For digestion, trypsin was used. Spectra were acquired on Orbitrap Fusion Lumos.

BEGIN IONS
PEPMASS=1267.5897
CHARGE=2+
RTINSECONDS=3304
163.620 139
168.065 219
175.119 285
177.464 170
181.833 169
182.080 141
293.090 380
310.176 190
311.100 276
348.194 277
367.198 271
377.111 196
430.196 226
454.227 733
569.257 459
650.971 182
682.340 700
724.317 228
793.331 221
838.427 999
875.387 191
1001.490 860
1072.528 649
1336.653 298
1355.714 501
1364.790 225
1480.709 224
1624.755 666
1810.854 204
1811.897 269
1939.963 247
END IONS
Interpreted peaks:
* 310.176 = y2
* 367.198 = y3
* 377.111 = internal NDM[Oxidation]
* 430.196 = b4
* 454.227 = y4
* 569.257 = y5
* 682.340 = y6
* 793.331 = b7-H2O
* 838.427 = y8
* 1001.490 = y9
* 1072.528 = y10
* 1336.653 = y12
* 1480.709 = y14
* 1624.755 = y16
* 1810.854 = y18
Possible peptides:
1. LSNDM[Oxidation]FSVGSGSTYAYGVLDSGYK	probable, 90%
Calculated mass: 2533.1319 Da | Precursor mass error: +13.0 ppm | Observed mass: 2533.165 Da | Order not shown by the fragments: L1-D4, M5-F6, S7-V8, G9-S10, G11-S12, T13-Y14, G17-V18, Y23-K24